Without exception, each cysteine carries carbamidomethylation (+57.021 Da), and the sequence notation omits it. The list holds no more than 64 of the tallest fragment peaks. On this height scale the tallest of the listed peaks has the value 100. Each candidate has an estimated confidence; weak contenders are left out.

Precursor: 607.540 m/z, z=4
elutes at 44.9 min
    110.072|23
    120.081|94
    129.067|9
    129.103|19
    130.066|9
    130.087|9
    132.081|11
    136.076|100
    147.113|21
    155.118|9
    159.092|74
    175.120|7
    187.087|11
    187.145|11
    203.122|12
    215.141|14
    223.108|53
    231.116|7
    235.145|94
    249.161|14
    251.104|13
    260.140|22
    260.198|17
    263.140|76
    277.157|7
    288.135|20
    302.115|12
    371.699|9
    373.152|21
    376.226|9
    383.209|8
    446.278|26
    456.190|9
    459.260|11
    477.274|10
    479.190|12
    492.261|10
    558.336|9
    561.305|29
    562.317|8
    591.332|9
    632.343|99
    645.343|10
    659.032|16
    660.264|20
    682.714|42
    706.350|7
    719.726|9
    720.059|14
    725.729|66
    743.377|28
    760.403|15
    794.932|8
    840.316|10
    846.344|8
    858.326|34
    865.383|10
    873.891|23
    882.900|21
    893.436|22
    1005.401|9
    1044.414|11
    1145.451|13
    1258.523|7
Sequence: VYITWPDEHYSEFQADWLK
Estimated probability: 0.99
From protein: Gamma-butyrobetaine dioxygenase (BBOX1, O75936)
Measured neutral mass: 2426.131 Da
Peak labels: 136.08 is imm. Y, 632.34 is y5, 235.15 is a2, 120.08 is imm. F, 263.14 is b2, 159.09 is imm. W, 223.11 is YS-28 internal, 561.31 is y4, 743.38 is y6-17, 446.28 is y3, 110.07 is imm. H, 873.89 is y14-18(2+), 260.14 is TW-28 internal, 147.11 is y1, 373.15 is ADW internal, 882.90 is y14(2+), 288.14 is TW internal, 129.10 is y1-18, 260.20 is y2, 760.40 is b6, 249.16 is YI-28 internal, 215.14 is IT internal, 251.10 is YS internal, 302.12 is DW internal, 479.19 is PDEH internal, 459.26 is b4-18, 187.15 is IT-28 internal, 477.27 is b4, 645.34 is b5-18, 376.23 is b3, 371.70 is y6-18(2+), 130.09 is y1-17, 277.16 is YI internal

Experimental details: The sample is from Homo sapiens. The proteins underwent trypsin digestion. Fragmentation by HCD.